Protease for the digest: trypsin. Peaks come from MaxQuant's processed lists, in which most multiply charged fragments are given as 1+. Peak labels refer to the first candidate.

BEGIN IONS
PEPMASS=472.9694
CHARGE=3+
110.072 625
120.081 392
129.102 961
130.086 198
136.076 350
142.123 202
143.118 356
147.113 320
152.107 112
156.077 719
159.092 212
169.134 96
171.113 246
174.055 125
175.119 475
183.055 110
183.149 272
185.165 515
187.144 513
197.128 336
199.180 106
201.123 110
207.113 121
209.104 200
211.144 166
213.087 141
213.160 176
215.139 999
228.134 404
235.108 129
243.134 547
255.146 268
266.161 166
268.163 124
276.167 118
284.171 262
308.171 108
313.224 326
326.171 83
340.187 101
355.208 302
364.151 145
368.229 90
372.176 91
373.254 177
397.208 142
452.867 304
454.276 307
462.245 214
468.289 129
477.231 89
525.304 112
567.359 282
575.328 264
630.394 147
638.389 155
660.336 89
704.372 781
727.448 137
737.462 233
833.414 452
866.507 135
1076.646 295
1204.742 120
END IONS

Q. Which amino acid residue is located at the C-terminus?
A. Lysine, written K.

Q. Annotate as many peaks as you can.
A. 110.072 is imm H, 129.102 is y1-H2O, 130.086 is y1-NH3, 147.113 is y1, 185.165 is a2, 211.144 is b4-NH3(2+), 213.160 is b2, 266.161 is y2-H2O, 284.171 is y2, 308.171 is int. VAH, 340.187 is int. PLE, 355.208 is y3, 397.208 is int. PLEG, 454.276 is y4, 567.359 is y5, 866.507 is y8, 1076.646 is y10, 1204.742 is y11

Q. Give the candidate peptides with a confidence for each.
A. VIKPLEGLLVAHK (prob. 99%)

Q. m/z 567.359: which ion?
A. m/z 567.359: y5, the last 5 residues (LVAHK), charge 1+.

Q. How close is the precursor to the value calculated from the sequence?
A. The m/z calculates to 472.9694, so the error is 0.0 ppm.